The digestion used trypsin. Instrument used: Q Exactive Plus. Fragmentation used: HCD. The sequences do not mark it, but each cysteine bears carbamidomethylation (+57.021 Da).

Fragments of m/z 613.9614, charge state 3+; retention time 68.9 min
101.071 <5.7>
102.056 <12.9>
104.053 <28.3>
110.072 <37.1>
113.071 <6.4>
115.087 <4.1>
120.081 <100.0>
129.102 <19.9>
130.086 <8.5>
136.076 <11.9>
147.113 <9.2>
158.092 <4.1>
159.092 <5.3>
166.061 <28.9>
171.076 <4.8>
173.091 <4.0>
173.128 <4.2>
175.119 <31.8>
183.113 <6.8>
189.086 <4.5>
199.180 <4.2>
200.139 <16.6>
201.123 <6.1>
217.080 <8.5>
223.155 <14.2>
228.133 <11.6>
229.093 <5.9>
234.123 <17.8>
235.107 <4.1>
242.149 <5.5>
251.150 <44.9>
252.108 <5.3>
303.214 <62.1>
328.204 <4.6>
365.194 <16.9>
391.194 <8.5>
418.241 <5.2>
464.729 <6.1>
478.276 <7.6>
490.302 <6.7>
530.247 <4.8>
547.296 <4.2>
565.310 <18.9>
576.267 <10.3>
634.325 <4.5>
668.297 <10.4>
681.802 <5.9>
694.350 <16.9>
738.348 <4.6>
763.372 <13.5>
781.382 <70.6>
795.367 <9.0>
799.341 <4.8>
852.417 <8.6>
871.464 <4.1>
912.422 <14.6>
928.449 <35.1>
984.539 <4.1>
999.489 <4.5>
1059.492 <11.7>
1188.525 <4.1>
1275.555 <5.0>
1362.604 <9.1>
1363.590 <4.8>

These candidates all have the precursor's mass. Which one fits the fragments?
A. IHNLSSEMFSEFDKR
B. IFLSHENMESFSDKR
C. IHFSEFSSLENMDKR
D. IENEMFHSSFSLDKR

Selected: A, IHNLSSEMFSEFDKR.

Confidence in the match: very high
Annotated peaks:
175.119: y1 +R
303.214: y2 +K
418.241: y3 +D
694.350: y5 +EF
928.449: y7 +FS
464.729: y7²⁺
1188.525: y9 +EM
1362.604: y11 +SS
681.802: y11²⁺
738.348: y12²⁺ +L
795.367: y13²⁺ +N
576.267: y14³⁺ +H
251.150: b2 +IH
365.194: b3 +N
478.276: b4 +L
565.310: b5 +S
781.382: b7 +SE
391.194: b7²⁺
912.422: b8 +M
1059.492: b9 +F
530.247: b9²⁺
1275.555: b11 +SE
158.092: y1-NH3
547.296: b5-H2O
634.325: b6-H2O
763.372: b7-H2O
223.155: a2
173.128: int LS-CO
183.113: int LS-H2O
189.086: int SE-CO
200.139: int NL-CO
201.123: int LS
217.080: int SE
228.133: int NL
235.107: int FS
252.108: int HN
102.056: immonium E
104.053: immonium M
110.072: immonium H
120.081: immonium F